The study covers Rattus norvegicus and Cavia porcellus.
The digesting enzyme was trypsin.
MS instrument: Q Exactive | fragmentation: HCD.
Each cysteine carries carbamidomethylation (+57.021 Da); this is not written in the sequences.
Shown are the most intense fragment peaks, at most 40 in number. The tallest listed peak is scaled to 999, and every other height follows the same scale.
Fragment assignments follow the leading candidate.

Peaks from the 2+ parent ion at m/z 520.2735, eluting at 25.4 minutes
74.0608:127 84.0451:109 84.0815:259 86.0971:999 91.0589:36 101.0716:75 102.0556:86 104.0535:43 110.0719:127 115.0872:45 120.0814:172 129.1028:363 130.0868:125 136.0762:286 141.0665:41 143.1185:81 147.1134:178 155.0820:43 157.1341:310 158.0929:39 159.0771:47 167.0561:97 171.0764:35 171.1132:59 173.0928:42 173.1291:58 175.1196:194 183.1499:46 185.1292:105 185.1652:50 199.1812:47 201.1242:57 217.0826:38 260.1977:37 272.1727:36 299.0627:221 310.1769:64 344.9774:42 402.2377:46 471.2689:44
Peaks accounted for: 74.06 = imm. T, 84.05 = imm. E-H2O, 84.08 = imm. K-NH3, 86.10 = imm. L/I, 102.06 = imm. E, 129.10 = y(1)-H2O, 130.09 = y(1)-NH3, 136.08 = imm. Y, 147.11 = y(1), 157.13 = a(2), 173.13 = LS-CO internal, 185.13 = b(2), 201.12 = LS internal, 217.08 = DT internal, 310.18 = y(2)
Putative peptide: ALLSDTEYK
Chance of being right: 0.90
Modifications: none
Elemental formula: C46H74N10O17
Calculated monoisotopic mass: 1038.5233 Da
Share of listed intensity explained: 64%
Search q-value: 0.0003
Source protein: Collagen alpha-1(XIV) chain (COL14A1, A0A286XTG1)
Protein positions: 798-806
Taxon: Cavia porcellus
Order taken from the database: A1-L2, L3-E7